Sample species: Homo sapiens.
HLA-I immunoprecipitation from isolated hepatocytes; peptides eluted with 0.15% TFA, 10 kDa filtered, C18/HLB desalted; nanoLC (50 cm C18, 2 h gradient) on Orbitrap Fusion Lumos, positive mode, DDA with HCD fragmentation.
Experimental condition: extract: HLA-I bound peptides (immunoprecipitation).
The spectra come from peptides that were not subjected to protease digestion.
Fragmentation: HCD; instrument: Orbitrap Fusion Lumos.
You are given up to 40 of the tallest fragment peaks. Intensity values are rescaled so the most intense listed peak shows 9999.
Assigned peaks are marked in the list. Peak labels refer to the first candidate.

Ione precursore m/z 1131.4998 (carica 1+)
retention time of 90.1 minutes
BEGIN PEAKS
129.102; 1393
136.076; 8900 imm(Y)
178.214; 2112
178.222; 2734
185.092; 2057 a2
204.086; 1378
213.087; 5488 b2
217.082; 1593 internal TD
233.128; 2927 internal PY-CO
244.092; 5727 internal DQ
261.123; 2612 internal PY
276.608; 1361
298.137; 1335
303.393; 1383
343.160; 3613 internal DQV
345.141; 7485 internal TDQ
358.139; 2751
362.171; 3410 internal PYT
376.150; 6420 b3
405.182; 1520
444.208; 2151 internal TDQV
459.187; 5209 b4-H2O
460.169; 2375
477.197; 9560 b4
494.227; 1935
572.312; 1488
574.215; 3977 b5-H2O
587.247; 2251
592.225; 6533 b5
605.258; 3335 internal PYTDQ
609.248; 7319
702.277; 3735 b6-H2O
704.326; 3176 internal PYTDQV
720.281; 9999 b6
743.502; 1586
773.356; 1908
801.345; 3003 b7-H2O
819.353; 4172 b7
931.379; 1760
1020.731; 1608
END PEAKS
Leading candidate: DPYTDQVFF, 99%
Formula: C54H70N10O17; Monoisotopic mass: 1130.4920 Da; Precursor error: +0.4 ppm; Matched intensity: 73%; Neutral mass: 1130.493 Da; Residues whose order the peaks leave open: D1-P2